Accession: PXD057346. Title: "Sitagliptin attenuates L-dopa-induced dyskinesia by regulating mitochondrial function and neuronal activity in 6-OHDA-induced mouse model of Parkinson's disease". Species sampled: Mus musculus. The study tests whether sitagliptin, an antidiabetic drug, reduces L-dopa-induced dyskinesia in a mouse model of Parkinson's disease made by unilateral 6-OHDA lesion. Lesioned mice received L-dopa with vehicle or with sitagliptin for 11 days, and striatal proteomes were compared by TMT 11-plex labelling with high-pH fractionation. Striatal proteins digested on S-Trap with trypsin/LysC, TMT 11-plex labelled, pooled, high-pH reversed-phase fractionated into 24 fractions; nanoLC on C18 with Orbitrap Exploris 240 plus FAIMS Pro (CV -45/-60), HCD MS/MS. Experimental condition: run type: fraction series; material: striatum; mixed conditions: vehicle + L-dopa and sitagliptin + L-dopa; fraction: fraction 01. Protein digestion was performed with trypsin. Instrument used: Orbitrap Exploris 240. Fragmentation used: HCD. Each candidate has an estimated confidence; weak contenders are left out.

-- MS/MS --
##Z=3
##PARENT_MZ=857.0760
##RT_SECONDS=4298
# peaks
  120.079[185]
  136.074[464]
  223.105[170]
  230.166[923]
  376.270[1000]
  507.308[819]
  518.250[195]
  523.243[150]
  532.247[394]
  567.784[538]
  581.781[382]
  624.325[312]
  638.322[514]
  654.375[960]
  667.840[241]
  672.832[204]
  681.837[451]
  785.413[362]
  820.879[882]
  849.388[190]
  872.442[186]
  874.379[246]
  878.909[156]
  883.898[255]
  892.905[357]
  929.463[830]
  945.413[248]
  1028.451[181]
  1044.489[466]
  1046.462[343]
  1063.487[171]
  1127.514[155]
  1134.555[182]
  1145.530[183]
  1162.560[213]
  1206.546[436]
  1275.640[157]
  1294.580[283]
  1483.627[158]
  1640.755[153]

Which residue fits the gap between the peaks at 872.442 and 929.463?
A gap of 57.021 fits glycine (G), residue mass 57.021.

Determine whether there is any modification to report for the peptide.
Reportable modification: yes; a TMT 6/10/11-plex tag on the N-terminus, carbamidomethylation on C2 and a TMT 6/10/11-plex tag on K18.

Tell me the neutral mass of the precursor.
Neutral mass = 3 × (m/z − 1.00728) = 2568.206 Da.

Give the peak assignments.
376.27 is y1 +K(+229.16), 507.31 is y2 +M, 654.38 is y3 +F, 785.41 is y4 +M, 872.44 is y5 +S, 929.46 is y6 +G, 1044.49 is y7 +D, 1294.58 is y9 +SY, 1063.49 is b7, 532.25 is b7^2, 1162.56 is b8 +V, 581.78 is b8^2, 1275.64 is b9 +L, 638.32 is b9^2, 681.84 is b10^2 +S, 1640.76 is b12 +YD, 820.88 is b12^2, 849.39 is b13^2 +G, 892.91 is b14^2 +S, 874.38 is b5-NH3, 945.41 is b6-NH3, 1046.46 is b7-NH3, 523.24 is b7-H2O^2, 1145.53 is b8-NH3, 672.83 is b10-H2O^2, 883.90 is b14-H2O^2, 1134.56 is a8, 120.08 is imm. F, 136.07 is imm. Y, 230.17 is intact tag

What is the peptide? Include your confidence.
(+229.16)-SC(+57.02)EREATVLSYDGSMFMK(+229.16)
Est. probability: 0.99